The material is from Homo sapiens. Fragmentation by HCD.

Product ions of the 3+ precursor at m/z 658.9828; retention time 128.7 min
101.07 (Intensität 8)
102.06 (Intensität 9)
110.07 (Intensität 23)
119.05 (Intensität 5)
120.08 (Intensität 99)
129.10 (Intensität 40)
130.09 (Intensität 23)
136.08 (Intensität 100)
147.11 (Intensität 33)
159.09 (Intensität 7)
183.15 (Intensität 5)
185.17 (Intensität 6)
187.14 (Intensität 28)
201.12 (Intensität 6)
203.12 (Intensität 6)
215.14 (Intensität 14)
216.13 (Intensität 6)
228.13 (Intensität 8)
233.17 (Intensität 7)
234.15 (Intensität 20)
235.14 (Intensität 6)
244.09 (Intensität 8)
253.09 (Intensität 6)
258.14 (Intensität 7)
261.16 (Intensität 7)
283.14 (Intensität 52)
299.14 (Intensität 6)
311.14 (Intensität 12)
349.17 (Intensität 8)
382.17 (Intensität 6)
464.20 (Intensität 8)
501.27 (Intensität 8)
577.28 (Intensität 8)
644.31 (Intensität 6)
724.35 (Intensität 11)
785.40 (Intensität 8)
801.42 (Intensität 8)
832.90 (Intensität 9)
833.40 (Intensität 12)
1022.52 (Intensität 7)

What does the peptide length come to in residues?
Length: 16 residues.

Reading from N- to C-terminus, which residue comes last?
Lysine [K].

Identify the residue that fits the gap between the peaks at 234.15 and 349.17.
The gap comes to 115.02. The residue that fits is aspartate (D), residue mass 115.03.

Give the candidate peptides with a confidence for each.
FYYVDHQGQLFLDDSK, confident

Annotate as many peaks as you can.
101.07: imm(Q)
110.07: imm(H)
120.08: imm(F)
129.10: y1-H2O
130.09: y1-NH3
136.08: imm(Y)
147.11: y1
216.13: y2-H2O
233.17: int LF-CO
234.15: y2
253.09: int DH
261.16: int LF
283.14: a2
311.14: b2
349.17: y3
464.20: y4
577.28: y5
644.31: y11++
724.35: y6
832.90: y14++
833.40: y14++ isotope
1022.52: y9

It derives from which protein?
UPF0598 protein C8orf82 (C8orf82, Q6P1X6), residues 44 to 59.

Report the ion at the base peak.
The peak at m/z 136.08 is imm(Y): the immonium ion of tyrosine.

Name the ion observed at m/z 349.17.
The m/z 349.17 peak is y3, meaning the last 3 residues (DSK), charge 1+.

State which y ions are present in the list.
y1, y2, y3, y4, y5, y6, y9, y11 and y14.